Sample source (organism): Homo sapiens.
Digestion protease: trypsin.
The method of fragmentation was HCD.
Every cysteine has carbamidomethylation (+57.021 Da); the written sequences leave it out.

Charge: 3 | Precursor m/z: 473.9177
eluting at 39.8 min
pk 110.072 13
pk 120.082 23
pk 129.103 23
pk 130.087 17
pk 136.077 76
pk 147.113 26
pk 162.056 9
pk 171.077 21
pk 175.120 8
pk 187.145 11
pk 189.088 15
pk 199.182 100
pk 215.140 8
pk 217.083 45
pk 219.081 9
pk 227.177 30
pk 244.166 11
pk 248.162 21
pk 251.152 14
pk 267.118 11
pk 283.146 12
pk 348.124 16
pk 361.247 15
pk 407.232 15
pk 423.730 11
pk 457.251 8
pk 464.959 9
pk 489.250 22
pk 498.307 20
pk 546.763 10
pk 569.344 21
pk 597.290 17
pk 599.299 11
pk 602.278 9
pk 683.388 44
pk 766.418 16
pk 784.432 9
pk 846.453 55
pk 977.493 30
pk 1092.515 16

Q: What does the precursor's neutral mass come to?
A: It comes to 1418.731 Da, via (m/z − 1.00728) × 3.

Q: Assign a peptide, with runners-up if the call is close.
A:
1. LLTDMYNAHLTK, 99%

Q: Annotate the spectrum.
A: 199.182 [a2] | 136.077 [immonium Y] | 846.453 [y7] | 217.083 [int(TD)] | 683.388 [y6] | 227.177 [b2] | 977.493 [y8] | 147.113 [y1] | 129.103 [y1-H2O] | 489.250 [y8(2+)] | 248.162 [y2] | 569.344 [y5] | 498.307 [y4] | 597.290 [y10(2+)] | 130.087 [y1-NH3] | 348.124 [int(TDM)] | 1092.515 [y9] | 361.247 [y3] | 189.088 [int(TD-CO)] | 251.152 [int(HL)] | 110.072 [immonium H] | 423.730 [y7(2+)] | 187.145 [int(LT-CO)] | 546.763 [y9(2+)] | 215.140 [int(LT)]

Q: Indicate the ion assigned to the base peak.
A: You are looking at a2 at m/z 199.182, which corresponds to the first 2 residues (LL), charge 1+, minus CO.

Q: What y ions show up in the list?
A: y1, y2, y3, y4, y5, y6, y7, y8, y9 and y10.